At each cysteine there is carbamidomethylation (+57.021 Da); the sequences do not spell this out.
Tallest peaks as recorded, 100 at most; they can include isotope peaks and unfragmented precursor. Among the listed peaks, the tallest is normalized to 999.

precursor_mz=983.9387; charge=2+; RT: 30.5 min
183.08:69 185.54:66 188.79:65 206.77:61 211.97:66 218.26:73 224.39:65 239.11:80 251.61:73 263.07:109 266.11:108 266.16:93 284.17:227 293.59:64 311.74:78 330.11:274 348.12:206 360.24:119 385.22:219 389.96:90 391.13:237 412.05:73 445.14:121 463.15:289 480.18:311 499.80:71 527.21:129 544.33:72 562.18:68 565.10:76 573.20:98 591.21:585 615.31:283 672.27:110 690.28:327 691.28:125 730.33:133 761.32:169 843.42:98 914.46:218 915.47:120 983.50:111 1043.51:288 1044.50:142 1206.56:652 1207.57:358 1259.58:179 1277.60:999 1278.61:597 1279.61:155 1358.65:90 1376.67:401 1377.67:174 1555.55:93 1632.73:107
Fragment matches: 284.17 = y2+ +HK | 385.22 = y3+ +T | 615.31 = y5+ +TE | 730.33 = y6+ +D | 843.42 = y7+ +L | 914.46 = y8+ +A | 1043.51 = y9+ +E | 1206.56 = y10+ +Y | 1277.60 = y11+ +A | 1376.67 = y12+ +V | 348.12 = b3+ +[+42.0106]-SSM | 463.15 = b4+ +D | 591.21 = b5+ +Q | 690.28 = b6+ +V | 761.32 = b7+ +A | 266.16 = y2-H2O+ | 1259.58 = y11-H2O+ | 1358.65 = y12-H2O+ | 330.11 = b3-H2O+ | 445.14 = b4-H2O+ | 573.20 = b5-H2O+ | 672.27 = b6-H2O+ | 239.11 = int. TH | 691.28 = b6+ 13C | 915.47 = y8+ 13C | 1207.57 = y10+ 13C | 1278.61 = y11+ 13C | 1279.61 = y11+ 13C2 | 1377.67 = y12+ 13C
Proposed sequence: [+42.0106]-SSMDQVAYEALDTETHK [85%]
PTMs: acetylation on the N-terminus
Calculated monoisotopic mass: 1965.8626 Da
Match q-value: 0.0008
From protein: Lipid/polyisoprenoid-binding YceI-like domain-containing protein (Fjoh_1781, A5FJ05)
Residues: 86-102
Taxon: Flavobacterium johnsoniae
Precursor neutral mass: 1965.863 Da
Stretches of unproven order: S1-M3, T13-E14, H16-K17

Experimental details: Source species: Flavobacterium johnsoniae UW101. Sample conditions: strain: UW101; extract: SDS-PAGE gel bands, trypsin digest. Peptides were produced with trypsin as the protease. Which instrument? Orbitrap Fusion Lumos.